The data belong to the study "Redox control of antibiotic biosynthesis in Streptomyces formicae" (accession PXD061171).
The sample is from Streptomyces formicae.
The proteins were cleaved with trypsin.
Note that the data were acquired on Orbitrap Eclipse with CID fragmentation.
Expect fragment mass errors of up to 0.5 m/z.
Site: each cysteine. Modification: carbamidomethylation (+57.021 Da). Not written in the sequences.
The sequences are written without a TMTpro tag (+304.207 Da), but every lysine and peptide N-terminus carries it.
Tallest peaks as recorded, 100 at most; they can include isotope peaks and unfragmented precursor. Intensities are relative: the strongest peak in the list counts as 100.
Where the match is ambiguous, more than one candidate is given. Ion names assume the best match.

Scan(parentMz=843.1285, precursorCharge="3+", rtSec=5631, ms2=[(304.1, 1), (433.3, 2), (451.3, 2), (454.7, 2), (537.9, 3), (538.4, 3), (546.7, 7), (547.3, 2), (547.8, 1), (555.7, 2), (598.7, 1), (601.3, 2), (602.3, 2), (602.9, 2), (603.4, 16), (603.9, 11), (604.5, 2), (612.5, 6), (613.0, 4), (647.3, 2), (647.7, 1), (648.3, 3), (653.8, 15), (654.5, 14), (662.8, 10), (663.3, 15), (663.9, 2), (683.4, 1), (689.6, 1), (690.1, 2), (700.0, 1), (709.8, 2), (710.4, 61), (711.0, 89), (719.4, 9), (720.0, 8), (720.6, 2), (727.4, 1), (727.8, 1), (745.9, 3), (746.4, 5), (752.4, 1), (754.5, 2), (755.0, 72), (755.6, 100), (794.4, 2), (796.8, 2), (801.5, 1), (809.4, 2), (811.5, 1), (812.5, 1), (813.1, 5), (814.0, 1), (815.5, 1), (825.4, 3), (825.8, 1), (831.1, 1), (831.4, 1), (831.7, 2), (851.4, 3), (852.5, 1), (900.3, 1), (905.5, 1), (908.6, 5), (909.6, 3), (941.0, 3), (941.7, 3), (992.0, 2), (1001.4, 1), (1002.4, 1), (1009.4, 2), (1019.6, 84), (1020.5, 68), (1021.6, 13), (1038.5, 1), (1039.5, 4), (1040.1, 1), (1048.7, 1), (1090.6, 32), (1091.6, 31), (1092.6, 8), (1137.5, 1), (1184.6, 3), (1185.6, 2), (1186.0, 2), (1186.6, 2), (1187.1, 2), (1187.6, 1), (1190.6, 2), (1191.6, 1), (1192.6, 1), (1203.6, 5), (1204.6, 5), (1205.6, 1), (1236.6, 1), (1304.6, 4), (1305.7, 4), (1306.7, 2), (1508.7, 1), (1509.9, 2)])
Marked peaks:
  794.4 y(6)
  851.4 y(7) +G
  1019.6 y(9) +PA
  1090.6 y(10) +A
  1203.6 y(11) +L
  602.3 y(11) 2+
  1304.6 y(12) +T
  908.6 b(7)
  662.8 b(11) 2+
  719.4 b(12) 2+ +L
  755.0 b(13) 2+ +A
  603.4 b(10)-H2O 2+
  653.8 b(11)-H2O 2+
  710.4 b(12)-H2O 2+
  852.5 y(7) isotope
  909.6 b(7) isotope
  1020.5 y(9) isotope
  1305.7 y(12) isotope
Shortlist:
#1 AYAAAGVTTLTLAPAGFTLEER, probability 99%
Modifications: only the fixed ones; Matched intensity: 48%; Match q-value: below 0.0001; Measured neutral mass: 2526.364 Da